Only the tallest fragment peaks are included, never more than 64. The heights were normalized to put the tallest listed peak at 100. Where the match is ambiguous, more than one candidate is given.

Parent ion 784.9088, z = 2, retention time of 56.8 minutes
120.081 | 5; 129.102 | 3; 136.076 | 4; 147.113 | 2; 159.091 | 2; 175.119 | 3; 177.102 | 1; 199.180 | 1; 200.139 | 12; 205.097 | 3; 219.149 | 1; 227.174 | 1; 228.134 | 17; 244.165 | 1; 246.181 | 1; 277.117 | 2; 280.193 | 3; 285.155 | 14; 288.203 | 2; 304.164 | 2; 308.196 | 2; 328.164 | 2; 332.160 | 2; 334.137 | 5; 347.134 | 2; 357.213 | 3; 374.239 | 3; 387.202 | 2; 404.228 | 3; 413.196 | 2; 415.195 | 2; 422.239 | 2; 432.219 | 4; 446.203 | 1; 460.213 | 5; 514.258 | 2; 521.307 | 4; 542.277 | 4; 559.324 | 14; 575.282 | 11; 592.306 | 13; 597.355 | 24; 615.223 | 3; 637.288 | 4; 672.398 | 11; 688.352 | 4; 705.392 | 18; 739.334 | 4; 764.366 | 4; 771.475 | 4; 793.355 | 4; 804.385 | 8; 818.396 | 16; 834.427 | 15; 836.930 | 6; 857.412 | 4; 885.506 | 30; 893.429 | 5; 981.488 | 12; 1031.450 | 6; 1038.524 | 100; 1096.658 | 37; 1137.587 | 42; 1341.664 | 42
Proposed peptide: NLGFVGFELW[Dioxidation]QVK, 90%
Calculated monoisotopic mass: 1567.8035 Da | Backbone bonds with an ion: 10 of 12 | Protein match: Calreticulin (PPAR00522_LOCUS11289, A0A7S0YGD2) | Position in protein: 310-322
Identified fragments: y1 at 147.113, y2 at 246.181, y3 at 374.239, y4 at 592.306, y5 at 705.392, y6 at 834.427, y8 at 1038.524, y9 at 1137.587, b2 at 228.134, b3 at 285.155, b4 at 432.219, y1-18 at 129.102, y3-17 at 357.213, y4-17 at 575.282, b4-17 at 415.195, b5-17 at 514.258, a2 at 200.139, a4 at 404.228, internal GF-28 at 177.102, internal GF at 205.097, internal FE at 277.117, internal GFV at 304.164, internal LW[Dioxidation] at 332.160, internal GFE at 334.137, internal W[Dioxidation]Q at 347.134, internal W[Dioxidation]QV at 446.203, imm(F) at 120.081, imm(W) at 159.091

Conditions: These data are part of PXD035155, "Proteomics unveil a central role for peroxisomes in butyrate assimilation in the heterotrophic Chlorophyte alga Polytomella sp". Source organism: Polytomella sp. SAG 198.80. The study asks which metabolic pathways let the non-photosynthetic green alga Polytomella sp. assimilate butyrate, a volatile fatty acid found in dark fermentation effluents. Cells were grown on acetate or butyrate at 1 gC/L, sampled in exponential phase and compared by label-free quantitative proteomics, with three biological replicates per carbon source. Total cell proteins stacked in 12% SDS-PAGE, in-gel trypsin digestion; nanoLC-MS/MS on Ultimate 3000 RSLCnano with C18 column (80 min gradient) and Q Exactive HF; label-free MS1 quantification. Experimental condition: strain: SAG 198.80; material: cells; medium: HBP medium with butyrate (1 gC/L); time: exponential growth phase. Digestion was done with trypsin. For these measurements the instrument was Q Exactive HF.